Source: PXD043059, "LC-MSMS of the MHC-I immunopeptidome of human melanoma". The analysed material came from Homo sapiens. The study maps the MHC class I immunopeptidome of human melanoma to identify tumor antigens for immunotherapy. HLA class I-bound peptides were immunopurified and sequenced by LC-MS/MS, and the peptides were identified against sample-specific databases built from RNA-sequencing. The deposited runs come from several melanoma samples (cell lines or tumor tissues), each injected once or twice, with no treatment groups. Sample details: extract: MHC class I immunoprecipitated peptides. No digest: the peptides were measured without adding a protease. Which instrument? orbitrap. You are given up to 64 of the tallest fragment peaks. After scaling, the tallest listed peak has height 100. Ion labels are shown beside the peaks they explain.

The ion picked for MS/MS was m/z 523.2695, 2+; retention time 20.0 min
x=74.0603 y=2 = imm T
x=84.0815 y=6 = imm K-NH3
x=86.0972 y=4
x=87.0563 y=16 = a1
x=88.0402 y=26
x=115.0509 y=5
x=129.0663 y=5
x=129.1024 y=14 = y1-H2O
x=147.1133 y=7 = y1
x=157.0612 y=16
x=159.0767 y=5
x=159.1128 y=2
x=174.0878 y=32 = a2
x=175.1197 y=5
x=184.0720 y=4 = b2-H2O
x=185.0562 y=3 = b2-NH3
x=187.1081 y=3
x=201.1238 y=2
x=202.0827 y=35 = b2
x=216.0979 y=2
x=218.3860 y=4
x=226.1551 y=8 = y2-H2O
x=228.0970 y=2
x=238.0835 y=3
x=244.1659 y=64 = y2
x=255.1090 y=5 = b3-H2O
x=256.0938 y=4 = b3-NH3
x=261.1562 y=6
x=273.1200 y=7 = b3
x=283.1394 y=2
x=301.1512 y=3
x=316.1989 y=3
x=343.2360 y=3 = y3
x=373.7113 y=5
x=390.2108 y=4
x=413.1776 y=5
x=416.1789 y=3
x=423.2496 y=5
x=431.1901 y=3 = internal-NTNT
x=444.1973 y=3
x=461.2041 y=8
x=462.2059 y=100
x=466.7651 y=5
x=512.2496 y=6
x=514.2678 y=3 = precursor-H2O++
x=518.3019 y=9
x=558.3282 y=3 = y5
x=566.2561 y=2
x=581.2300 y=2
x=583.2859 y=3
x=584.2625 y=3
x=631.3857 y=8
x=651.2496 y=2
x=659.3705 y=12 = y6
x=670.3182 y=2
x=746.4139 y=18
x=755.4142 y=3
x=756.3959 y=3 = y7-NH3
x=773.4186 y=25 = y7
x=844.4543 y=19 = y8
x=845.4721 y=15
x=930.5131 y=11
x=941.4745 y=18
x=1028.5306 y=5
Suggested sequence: NSANTNTVPK (high, 99%)
Modifications: none
Elemental formula: C42H72N14O17
Theoretical neutral mass: 1044.5200 Da
Precursor error: +4.3 ppm
Intensity explained: 45%
Bond coverage: 7 of 9
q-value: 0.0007
Protein's organism: Homo sapiens
Precursor neutral mass: 1044.524 Da
Residues whose order the peaks leave open: N1-S2, N6-T7
Probable second peptide in the scan: NSVDIKQSR (2+, m/z 523.78): y1 175.1197, b3 301.1512, y3 390.2108, b4 416.1789, y4 518.3019, y5 631.3857, y6 746.4139